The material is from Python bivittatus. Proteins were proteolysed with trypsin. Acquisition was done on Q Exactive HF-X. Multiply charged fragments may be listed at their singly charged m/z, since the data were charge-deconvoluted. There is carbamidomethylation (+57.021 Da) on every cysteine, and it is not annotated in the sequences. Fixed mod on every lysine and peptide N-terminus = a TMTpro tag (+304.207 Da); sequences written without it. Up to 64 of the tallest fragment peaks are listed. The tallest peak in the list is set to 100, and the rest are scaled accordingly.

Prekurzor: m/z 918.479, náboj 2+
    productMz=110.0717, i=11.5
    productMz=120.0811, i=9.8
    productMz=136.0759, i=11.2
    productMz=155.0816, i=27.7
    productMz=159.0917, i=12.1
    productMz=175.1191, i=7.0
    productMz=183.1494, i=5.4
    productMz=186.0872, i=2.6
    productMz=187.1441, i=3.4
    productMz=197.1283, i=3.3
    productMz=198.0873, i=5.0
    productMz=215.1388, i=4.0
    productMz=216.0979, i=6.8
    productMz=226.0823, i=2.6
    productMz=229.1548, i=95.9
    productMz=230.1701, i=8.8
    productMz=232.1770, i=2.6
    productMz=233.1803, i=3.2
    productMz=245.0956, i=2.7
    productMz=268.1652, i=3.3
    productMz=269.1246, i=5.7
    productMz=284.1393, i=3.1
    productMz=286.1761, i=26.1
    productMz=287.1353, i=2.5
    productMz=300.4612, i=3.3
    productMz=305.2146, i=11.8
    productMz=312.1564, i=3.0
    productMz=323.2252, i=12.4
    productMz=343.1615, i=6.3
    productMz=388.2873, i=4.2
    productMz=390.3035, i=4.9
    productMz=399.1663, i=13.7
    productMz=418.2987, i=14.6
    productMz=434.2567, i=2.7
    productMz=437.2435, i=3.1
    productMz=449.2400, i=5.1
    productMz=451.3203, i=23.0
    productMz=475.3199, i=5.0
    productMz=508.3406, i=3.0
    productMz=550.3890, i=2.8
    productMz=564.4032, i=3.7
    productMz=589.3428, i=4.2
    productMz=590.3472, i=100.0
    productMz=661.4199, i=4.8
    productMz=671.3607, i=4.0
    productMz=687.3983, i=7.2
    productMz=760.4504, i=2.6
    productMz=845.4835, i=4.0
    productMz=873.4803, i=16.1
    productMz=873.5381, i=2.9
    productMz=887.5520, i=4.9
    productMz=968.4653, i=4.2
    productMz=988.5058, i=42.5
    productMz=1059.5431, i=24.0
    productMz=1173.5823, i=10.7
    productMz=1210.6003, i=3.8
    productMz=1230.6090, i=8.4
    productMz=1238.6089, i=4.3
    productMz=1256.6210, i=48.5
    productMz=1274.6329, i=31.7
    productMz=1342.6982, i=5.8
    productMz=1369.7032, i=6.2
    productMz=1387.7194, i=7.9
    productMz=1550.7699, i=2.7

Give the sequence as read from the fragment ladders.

A neutral mass of 1834.943 Da follows from the precursor at m/z 918.479 with charge 2+.

y series, read from the C-terminus, beginning at water plus a proton (19.018):
y2 229.1548: +210.1370 = a gap (could be L/I + P, in either order)
y3 286.1761: +57.0213 = G
y4 449.2400: +163.0639 = Y
Gap between the last y ion and the whole peptide (MH+): 1386.71 = a gap (residues unknown)

Series: b; read from: N-terminus; start: a proton (1.007):
b1 418.2987: +417.2914 = L/I with the terminal +304.21
b2 475.3199: +57.0212 = G
b3 590.3472: +115.0273 = D
b4 687.3983: +97.0511 = P
b5 873.4803: +186.0820 = W
b6 988.5058: +115.0255 = D
b7 1059.5431: +71.0373 = A
b8 1173.5823: +114.0392 = N
b9 1274.6329: +101.0506 = T
b10 1387.7194: +113.0865 = L/I
b11 1550.7699: +163.0505 = Y
What is left from the last b ion to MH+ less water: 267.17 = a gap (residues unknown)

Putting the steps together: LGDPWDANTLYG<gap 210.1370>. This is not a full sequence. L is written for L/I.

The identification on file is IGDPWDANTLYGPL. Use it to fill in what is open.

210.1370 Da is PL, whose residues add up to 210.137.
Total: 1834.943 Da calculated, 1834.943 Da from the precursor.

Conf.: 99%
Fragment annotation: 590.3472 b3, 229.1548 y2, 1256.6210 b9-H2O, 988.5058 b6, 1274.6329 b9, 155.0816 int(GP), 286.1761 y3, 1059.5431 b7, 873.4803 b5, 418.2987 b1, 399.1663 int(DPW), 159.0917 imm(W), 305.2146 tag ion, 136.0759 imm(Y), 1173.5823 b8, 1387.7194 b10, 687.3983 b4, 216.0979 int(NT), 1369.7032 b10-H2O, 269.1246 int(ANT-H2O), 449.2400 y4, 198.0873 int(NT-H2O), 475.3199 b2, 390.3035 a1, 215.1388 int(TL), 845.4835 a5, 187.1441 int(TL-CO), 197.1283 int(TL-H2O), 268.1652 y3-H2O, 284.1393 int(PW), 1550.7699 b11, 186.0872 int(AN), 287.1353 int(ANT)